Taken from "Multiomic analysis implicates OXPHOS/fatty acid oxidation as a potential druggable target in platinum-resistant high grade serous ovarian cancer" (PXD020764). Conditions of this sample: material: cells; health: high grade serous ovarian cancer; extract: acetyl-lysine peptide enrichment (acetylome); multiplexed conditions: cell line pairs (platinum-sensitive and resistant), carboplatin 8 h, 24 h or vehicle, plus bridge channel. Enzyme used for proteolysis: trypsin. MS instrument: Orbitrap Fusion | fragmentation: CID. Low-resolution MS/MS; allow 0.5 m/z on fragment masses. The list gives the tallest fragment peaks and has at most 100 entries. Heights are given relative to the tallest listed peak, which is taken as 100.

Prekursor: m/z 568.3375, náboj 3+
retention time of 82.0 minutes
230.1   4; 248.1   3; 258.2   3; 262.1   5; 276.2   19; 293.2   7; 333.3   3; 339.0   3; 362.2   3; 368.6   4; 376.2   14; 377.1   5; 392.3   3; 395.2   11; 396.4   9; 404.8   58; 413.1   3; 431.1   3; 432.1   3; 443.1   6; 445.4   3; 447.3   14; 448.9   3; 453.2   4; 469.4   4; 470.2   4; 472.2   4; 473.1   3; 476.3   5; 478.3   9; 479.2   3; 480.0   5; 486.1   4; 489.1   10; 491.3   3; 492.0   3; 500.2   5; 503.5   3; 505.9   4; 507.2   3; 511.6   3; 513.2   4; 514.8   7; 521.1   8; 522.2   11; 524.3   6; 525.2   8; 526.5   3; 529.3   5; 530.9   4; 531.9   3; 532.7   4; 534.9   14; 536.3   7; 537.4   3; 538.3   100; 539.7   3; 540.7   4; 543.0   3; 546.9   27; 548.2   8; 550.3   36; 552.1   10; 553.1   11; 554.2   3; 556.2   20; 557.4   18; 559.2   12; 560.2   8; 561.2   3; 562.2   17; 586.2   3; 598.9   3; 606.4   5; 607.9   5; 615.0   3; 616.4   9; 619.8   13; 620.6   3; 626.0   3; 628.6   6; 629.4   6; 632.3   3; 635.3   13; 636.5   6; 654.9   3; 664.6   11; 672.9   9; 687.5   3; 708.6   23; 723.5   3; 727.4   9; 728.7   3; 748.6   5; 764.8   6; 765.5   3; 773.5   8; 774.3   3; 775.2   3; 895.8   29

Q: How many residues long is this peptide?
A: The peptide has 12 residues.

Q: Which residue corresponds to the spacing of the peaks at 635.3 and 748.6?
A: Peak-to-peak difference 113.3; matches leucine or isoleucine (L/I), residue mass 113.1.

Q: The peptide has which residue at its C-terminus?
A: The residue is arginine (R).

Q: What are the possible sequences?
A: [TMT6plex]-RGHIDFIYLALR
Chance of being right: 99%

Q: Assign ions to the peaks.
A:
404.8 → b5²⁺
478.3 → b6²⁺
534.9 → b7²⁺
616.4 → b8²⁺
635.3 → y5
672.9 → b9²⁺
708.6 → b10²⁺
748.6 → y6

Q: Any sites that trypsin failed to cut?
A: The chain stayed uncut after R1, which makes 1.